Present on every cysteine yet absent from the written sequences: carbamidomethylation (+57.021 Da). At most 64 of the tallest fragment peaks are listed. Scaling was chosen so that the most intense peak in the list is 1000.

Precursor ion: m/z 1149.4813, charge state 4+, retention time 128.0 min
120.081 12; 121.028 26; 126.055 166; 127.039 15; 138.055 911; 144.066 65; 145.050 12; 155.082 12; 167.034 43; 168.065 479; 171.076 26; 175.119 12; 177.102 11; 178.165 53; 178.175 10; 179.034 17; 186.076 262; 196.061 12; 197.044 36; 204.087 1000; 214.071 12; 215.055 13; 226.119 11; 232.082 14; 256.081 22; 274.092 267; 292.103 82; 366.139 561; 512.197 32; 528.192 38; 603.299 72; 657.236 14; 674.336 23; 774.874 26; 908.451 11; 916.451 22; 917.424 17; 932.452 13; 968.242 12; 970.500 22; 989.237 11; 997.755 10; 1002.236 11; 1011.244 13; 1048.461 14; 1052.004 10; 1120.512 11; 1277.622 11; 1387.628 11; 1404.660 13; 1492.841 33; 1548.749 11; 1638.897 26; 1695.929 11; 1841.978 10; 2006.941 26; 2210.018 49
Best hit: AVISMLNETMNEAPEETK plus an N-glycan near 2588 Da; its composition is open
Certainty: 90%
Alternatives: none
Peak identities:
* 603.299 = y5
* 674.336 = y6
* 917.424 = y8
* 1048.461 = y9
* 1404.660 = b13
* 1387.628 = b13-NH3
* 138.055 = HexNAc fragment
* 144.066 = HexNAc fragment
* 168.065 = HexNAc-2H2O
* 186.076 = HexNAc-H2O
* 204.087 = HexNAc
* 366.139 = HexHexNAc
* 512.197 = HexHexNAcFuc
* 528.192 = Hex2HexNAc
* 2006.941 = Y0
* 2210.018 = Y1

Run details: Proteins reduced (DTT), alkylated (iodoacetamide), trypsin digested twice, desalted on C18/HLB; intact glycopeptides enriched by Oasis MAX and/or ZIC-HILIC in different orders; some treated with exoglycosidases; LC-MS/MS on Orbitrap Fusion Lumos with stepped collision energy. Experimental condition: organism: Mus musculus; material: brain; treatment: untreated; extract: C18 desalting, MAX then HILIC glycopeptide enrichment. The digest was prepared with trypsin. Fragment spectra were generated by HCD and measured on Orbitrap Fusion Lumos.